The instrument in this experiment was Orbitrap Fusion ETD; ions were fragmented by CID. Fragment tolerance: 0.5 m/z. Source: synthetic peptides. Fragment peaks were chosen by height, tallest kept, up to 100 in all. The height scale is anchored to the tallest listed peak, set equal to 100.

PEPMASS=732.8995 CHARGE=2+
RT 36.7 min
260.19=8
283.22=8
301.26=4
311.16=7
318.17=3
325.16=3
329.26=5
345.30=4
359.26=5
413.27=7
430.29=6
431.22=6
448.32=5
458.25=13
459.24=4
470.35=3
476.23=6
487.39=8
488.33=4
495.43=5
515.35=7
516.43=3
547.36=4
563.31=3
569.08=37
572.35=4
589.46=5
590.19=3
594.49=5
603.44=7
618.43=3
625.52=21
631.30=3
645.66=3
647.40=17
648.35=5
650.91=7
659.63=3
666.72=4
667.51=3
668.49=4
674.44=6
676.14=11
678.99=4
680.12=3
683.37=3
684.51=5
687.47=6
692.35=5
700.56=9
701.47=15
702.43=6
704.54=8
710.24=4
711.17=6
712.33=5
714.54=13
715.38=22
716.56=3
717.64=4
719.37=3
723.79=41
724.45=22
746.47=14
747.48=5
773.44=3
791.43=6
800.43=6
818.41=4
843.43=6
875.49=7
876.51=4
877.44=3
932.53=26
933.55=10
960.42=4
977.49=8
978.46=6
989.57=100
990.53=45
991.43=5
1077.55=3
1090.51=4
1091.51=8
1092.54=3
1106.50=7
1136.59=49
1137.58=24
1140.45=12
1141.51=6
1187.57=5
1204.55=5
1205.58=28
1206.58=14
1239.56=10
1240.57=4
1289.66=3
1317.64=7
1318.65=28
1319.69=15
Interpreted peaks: 260.19 is y2 +IK, 359.26 is y3 +V, 487.39 is y4 +K, 647.40 is y5 +C[+57.0215], 746.47 is y6 +V, 875.49 is y7 +E, 932.53 is y8 +G, 989.57 is y9 +G, 1136.59 is y10 +F, 569.08 is y10 2+, 625.52 is y11 2+ +L, 676.14 is y12 2+ +T, 329.26 is b4, 476.23 is b5 +F, 719.37 is b8 +GGE, 818.41 is b9 +V, 978.46 is b10 +C[+57.0215], 1106.50 is b11 +K, 1205.58 is b12 +V, 1318.65 is b13 +I, 470.35 is y4-NH3, 311.16 is b4-H2O, 458.25 is b5-H2O, 515.35 is b6-H2O, 572.35 is b7-H2O, 701.47 is b8-H2O, 800.43 is b9-H2O, 960.42 is b10-H2O, 1187.57 is b12-H2O, 301.26 is a4, 448.32 is a5, 723.79 is p-H2O 2+, 516.43 is b6-H2O iso1, 648.35 is y5 iso1, 702.43 is b8-H2O iso1, 747.48 is y6 iso1, 876.51 is y7 iso1, 933.55 is y8 iso1, 990.53 is y9 iso1, 1137.58 is y10 iso1, 1206.58 is b12 iso1, 1319.69 is b13 iso1
Top candidate: GGTLFGGEVC[+57.0215]KVIK
Probability correct: 99%
Modified residues: carbamidomethylation on C10
Formula: C65H109N17O19S
Calculated monoisotopic mass: 1463.7806 Da
Precursor error: +2.6 ppm
Share of listed intensity explained: 66%
Cleavages seen: 12 of 13
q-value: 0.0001
Residues the ladder does not order: none